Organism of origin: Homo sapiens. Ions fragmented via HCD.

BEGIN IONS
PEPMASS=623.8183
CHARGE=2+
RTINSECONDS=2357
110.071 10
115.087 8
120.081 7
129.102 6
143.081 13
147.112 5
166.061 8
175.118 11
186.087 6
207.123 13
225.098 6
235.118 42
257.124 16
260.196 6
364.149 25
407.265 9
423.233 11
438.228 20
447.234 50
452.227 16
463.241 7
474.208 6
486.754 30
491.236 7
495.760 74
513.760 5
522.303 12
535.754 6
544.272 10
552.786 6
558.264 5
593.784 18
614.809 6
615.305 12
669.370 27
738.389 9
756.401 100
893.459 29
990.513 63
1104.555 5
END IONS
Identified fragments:
| m/z | ion |
|---|---|
| 175.12 | y1 +R |
| 423.23 | y3 +FT |
| 522.30 | y4 +V |
| 669.37 | y5 +F |
| 756.40 | y6 +S |
| 893.46 | y7 +H |
| 447.23 | y7 2+ |
| 990.51 | y8 +P |
| 495.76 | y8 2+ |
| 1104.56 | y9 +N |
| 552.79 | y9 2+ |
| 143.08 | b2 +AA |
| 257.12 | b3 +N |
| 491.24 | b5 +PH |
| 738.39 | y6-H2O |
| 438.23 | y7-H2O 2+ |
| 486.75 | y8-H2O 2+ |
| 544.27 | y9-NH3 2+ |
| 474.21 | b5-NH3 |
| 115.09 | a2 |
| 463.24 | a5 |
| 614.81 | parent-H2O 2+ |
| 615.31 | parent-NH3 2+ |
| 186.09 | int. AN |
| 207.12 | int. PH-CO |
| 225.10 | int. HS |
| 235.12 | int. PH |
| 110.07 | imm. H |
| 120.08 | imm. F |
Leading candidate: AANPHSFVFTR (high, 99%)
Modifications: none | Monoisotopic mass: 1245.6255 Da | Precursor mass error: -2.7 ppm | Bond coverage: 8 of 10 | Protein's organism: Homo sapiens